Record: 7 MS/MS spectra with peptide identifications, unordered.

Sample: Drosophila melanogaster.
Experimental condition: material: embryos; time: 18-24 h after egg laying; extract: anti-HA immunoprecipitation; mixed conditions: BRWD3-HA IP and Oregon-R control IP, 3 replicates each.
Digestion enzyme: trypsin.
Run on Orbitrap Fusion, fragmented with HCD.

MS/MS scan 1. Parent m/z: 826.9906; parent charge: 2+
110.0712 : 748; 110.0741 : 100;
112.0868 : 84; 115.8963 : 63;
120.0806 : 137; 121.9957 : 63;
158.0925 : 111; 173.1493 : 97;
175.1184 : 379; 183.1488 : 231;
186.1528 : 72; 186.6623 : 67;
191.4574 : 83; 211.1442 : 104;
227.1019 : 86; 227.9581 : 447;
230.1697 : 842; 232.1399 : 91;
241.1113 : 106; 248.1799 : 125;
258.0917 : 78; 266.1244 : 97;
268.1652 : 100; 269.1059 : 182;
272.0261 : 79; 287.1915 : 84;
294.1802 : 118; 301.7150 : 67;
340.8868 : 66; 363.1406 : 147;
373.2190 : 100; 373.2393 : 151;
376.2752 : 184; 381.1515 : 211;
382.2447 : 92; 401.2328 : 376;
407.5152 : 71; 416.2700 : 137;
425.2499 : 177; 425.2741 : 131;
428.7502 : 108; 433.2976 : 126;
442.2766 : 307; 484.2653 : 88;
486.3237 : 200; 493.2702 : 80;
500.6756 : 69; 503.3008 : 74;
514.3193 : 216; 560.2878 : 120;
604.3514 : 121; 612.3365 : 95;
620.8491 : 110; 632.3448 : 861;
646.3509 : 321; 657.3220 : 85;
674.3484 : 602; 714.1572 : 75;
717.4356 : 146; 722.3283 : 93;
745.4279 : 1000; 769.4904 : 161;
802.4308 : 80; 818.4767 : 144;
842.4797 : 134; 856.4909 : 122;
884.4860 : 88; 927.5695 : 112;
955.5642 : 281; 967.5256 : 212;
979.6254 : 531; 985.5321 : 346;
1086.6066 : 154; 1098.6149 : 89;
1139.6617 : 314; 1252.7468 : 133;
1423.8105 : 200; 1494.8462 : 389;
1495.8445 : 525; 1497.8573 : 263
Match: (tmt)-GNLC(cam)PITILPLGR
Confidence in the match: firm, 99%
Backbone bonds with an ion: 10 of 12
Assignments: imm. R-17 = 112.09; y1-17 = 158.09; y1 = 175.12; whole tag = 230.17; y2 = 232.14; int. PLG = 268.17; b1 = 287.19; a2 = 373.24; b2 = 401.23; y4-17 = 425.25; int. PITI = 425.27; y4 = 442.28; a3 = 486.32; b3 = 514.32; a4 = 646.35; b4-17 = 657.32; b4 = 674.35; y7 = 769.49; precursor-17^2 = 818.48; a6 = 856.49; b6 = 884.49; b7-18 = 967.53; y9 = 979.63; b7 = 985.53; b8 = 1098.61; y10 = 1139.66; y11 = 1252.75

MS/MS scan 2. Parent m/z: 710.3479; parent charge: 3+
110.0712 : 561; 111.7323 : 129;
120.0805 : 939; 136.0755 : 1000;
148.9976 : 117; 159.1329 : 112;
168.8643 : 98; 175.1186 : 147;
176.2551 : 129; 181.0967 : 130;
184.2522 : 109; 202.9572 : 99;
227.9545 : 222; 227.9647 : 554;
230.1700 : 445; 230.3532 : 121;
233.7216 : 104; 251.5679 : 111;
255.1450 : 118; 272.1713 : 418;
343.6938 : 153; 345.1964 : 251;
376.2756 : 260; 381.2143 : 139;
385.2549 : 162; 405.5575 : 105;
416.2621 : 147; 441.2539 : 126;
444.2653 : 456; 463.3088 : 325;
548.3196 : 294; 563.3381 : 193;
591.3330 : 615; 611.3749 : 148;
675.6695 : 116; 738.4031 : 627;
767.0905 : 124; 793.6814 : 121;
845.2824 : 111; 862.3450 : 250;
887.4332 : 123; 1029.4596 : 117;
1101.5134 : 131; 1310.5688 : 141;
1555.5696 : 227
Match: (tmt)-DVFFYQADDNHYIPR
Confidence in the match: firm, 99%
Backbone bonds with an ion: 8 of 14
Assignments: imm. H = 110.07; imm. F = 120.08; imm. Y = 136.08; y1 = 175.12; whole tag = 230.17; y2-17 = 255.15; y2 = 272.17; b1 = 345.20; y3 = 385.25; b2 = 444.27; y4 = 548.32; a3 = 563.34; b3 = 591.33; b4 = 738.40

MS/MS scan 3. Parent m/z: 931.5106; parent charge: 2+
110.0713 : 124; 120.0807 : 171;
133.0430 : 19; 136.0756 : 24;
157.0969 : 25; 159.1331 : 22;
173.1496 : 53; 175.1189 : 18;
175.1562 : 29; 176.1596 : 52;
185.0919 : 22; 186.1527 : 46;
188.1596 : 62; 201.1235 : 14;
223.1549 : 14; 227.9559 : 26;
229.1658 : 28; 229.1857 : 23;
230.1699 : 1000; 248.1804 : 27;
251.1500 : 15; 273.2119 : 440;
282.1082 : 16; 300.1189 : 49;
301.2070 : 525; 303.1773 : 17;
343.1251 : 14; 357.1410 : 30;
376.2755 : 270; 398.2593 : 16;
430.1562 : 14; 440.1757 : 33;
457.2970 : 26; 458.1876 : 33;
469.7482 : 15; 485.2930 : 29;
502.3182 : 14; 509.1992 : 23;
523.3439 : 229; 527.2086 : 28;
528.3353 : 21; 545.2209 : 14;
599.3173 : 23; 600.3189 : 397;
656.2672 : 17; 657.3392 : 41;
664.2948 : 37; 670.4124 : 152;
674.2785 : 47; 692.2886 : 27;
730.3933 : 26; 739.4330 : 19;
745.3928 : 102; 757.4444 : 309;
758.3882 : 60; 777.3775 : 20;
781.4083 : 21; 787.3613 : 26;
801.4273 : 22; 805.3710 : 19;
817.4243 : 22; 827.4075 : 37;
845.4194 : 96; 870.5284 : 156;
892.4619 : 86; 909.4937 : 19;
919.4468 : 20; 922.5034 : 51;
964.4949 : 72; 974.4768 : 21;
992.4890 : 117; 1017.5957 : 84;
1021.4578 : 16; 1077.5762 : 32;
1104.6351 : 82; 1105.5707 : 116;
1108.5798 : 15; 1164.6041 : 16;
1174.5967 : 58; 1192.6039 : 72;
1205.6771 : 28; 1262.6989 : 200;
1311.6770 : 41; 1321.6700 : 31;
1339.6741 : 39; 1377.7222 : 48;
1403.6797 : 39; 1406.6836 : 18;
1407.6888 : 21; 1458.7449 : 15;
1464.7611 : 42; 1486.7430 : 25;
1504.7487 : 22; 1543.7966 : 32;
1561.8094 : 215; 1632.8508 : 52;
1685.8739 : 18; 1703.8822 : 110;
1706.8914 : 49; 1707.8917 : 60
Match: (tmt)-APSDGTSFLSFFK(tmt)
Confidence in the match: firm, 99%
Backbone bonds with an ion: 12 of 12
Assignments: imm. F = 120.08; int. PS-28 = 157.10; int. PS = 185.09; int. LS = 201.12; whole tag = 230.17; a1 = 273.21; int. PSD-18 = 282.11; int. PSD = 300.12; b1 = 301.21; int. PSDG = 357.14; y1 = 376.28; b2 = 398.26; a3 = 457.30; int. PSDGT = 458.19; b3 = 485.29; y2 = 523.34; int. PSDGTS = 545.22; b4 = 600.32; b5 = 657.34; y3 = 670.41; a6 = 730.39; y4-18 = 739.43; y4 = 757.44; b6 = 758.39; y12^2 = 781.41; a7 = 817.42; b7-18 = 827.41; b7 = 845.42; y5 = 870.53; precursor-18^2 = 922.50; a8 = 964.49; b8-18 = 974.48; b8 = 992.49; y6 = 1017.60; a9 = 1077.58; y7 = 1104.64; b9 = 1105.57; a10 = 1164.60; b10-18 = 1174.60; b10 = 1192.60; y8 = 1205.68; y9 = 1262.70; a11 = 1311.68; b11-18 = 1321.67; b11 = 1339.67; y10 = 1377.72; a12 = 1458.74; y11 = 1464.76; b12 = 1486.74; y12-18 = 1543.80; y12 = 1561.81

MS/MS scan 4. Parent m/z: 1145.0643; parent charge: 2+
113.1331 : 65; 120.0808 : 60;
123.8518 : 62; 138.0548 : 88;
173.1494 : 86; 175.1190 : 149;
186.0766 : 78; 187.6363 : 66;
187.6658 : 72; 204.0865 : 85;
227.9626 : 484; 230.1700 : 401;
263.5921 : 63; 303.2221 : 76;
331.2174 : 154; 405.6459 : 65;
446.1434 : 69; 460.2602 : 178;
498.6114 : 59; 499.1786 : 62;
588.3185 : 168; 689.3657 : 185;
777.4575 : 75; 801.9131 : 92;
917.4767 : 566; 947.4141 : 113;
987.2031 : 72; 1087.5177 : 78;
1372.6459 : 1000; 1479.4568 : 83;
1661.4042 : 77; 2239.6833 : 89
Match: (tmt)-TEQTLDPSTTYASTNFQR
Confidence in the match: good, 90%
Backbone bonds with an ion: 7 of 17
Assignments: imm. F = 120.08; y1 = 175.12; whole tag = 230.17; a1 = 303.22; b1 = 331.22; b2 = 460.26; b3 = 588.32; b4 = 689.37; b6 = 917.48; y9 = 1087.52; y12 = 1372.65

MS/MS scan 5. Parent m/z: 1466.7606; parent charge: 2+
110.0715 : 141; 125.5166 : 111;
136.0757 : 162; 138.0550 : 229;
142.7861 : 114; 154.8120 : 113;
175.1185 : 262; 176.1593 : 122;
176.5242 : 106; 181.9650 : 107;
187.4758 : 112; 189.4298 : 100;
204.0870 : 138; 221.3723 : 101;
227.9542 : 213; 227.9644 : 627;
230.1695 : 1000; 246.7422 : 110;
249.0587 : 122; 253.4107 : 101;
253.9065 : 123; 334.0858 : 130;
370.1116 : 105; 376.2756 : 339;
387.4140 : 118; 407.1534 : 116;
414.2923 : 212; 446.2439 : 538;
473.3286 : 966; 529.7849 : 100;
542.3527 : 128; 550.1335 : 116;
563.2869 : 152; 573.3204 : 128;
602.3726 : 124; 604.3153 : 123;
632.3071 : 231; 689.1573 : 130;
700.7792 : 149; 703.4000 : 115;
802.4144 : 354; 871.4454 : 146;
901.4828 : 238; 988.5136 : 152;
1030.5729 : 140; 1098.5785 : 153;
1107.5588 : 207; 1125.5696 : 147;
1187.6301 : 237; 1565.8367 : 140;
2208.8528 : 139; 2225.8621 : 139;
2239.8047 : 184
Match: (tmt)-SDAELGVSHLWTDVYSNNLEPK(tmt)
Confidence in the match: good, 90%
Backbone bonds with an ion: 9 of 21
Assignments: imm. H = 110.07; imm. Y = 136.08; whole tag = 230.17; y1 = 376.28; y2 = 473.33; y3 = 602.37; a4 = 604.32; b4 = 632.31; b6 = 802.41; b7 = 901.48; b8 = 988.51; y7 = 1030.57; b9-18 = 1107.56; b9 = 1125.57

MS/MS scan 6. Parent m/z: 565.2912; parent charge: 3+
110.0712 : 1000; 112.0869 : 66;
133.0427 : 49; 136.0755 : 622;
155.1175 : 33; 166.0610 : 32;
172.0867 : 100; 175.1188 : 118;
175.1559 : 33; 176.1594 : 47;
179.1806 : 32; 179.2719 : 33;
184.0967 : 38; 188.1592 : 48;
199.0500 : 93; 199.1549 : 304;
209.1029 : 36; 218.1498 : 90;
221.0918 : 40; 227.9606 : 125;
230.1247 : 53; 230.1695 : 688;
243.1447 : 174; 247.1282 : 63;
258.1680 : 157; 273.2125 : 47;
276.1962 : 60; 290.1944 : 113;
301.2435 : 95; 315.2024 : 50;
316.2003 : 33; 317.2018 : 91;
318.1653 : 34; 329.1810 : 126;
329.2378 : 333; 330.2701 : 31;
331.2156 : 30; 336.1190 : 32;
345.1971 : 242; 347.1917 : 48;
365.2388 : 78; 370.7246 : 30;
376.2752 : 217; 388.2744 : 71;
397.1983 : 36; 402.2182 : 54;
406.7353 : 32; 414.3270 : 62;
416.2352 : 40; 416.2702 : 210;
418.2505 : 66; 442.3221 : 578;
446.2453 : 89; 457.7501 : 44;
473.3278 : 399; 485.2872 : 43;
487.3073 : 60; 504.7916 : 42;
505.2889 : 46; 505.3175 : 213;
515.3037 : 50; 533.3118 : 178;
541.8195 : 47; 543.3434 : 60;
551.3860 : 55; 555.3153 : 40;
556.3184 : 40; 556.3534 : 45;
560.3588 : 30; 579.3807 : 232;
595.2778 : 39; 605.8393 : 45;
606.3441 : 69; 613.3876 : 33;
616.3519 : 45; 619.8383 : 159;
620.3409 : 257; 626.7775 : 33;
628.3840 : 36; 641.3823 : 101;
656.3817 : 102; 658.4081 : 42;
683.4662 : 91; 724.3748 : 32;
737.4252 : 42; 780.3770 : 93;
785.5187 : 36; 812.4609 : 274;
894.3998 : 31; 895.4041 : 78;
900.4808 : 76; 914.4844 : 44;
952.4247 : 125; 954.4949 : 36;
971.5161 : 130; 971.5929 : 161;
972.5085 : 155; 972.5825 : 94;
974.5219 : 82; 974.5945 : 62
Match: (tmt)-VIHYGDC(cam)DEK(tmt)
Confidence in the match: firm, 99%
Backbone bonds with an ion: 9 of 9
Assignments: imm. H = 110.07; imm. C(cam) = 133.04; imm. Y = 136.08; whole tag = 230.17; b3^2 = 290.19; a1 = 301.24; b1 = 329.24; int. YGD = 336.12; y1 = 376.28; a2 = 414.33; b2 = 442.32; b6^2 = 457.75; y2-18 = 487.31; y2 = 505.32; a3 = 551.39; b3 = 579.38; b8^2 = 595.28; y3 = 620.34; y8^2 = 626.78; y4 = 780.38; y5 = 895.40; b6 = 914.48; y6 = 952.42

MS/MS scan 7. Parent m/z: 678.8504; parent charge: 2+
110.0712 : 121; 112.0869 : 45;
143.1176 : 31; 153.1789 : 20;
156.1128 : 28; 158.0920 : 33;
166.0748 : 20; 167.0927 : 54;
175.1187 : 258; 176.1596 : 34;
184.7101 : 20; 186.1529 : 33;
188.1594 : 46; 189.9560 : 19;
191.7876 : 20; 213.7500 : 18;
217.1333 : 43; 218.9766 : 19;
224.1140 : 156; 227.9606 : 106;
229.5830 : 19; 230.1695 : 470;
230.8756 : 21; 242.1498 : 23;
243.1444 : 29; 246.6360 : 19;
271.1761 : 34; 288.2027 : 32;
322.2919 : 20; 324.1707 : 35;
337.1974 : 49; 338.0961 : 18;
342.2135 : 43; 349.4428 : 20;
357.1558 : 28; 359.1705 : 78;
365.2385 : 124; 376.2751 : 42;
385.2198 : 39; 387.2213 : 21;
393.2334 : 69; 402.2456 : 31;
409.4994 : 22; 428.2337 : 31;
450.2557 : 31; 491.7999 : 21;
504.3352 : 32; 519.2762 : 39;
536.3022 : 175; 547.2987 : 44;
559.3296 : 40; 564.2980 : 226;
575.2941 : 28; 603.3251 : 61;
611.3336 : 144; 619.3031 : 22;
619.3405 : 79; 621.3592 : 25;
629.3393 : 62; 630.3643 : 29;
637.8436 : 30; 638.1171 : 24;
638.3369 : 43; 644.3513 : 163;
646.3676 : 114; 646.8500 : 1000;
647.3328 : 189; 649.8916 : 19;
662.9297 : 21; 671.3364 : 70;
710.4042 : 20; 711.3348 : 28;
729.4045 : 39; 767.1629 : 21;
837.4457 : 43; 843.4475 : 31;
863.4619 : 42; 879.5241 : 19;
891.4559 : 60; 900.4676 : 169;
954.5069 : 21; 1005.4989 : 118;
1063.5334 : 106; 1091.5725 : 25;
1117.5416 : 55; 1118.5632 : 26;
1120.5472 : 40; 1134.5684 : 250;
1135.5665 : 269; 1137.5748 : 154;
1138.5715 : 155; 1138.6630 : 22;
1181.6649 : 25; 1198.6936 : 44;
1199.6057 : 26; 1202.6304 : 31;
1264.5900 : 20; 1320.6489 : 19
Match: (tmt)-YGNM(ox)PFNIR
Confidence in the match: firm, 99%
Backbone bonds with an ion: 7 of 8
Assignments: imm. R-17 = 112.09; y1-17 = 158.09; y1 = 175.12; whole tag = 230.17; y2-17 = 271.18; y2 = 288.20; a1 = 365.24; y3-17 = 385.22; b1 = 393.23; y3 = 402.25; b2 = 450.26; a3 = 536.30; b3 = 564.30; y5-17 = 629.34; y5 = 646.37; precursor-64^2 = 646.85; b4-64 = 647.33; b4 = 711.33; y6-64 = 729.40; y7-64 = 843.45; b6-64 = 891.46; y8-64 = 900.47; b7-64 = 1005.50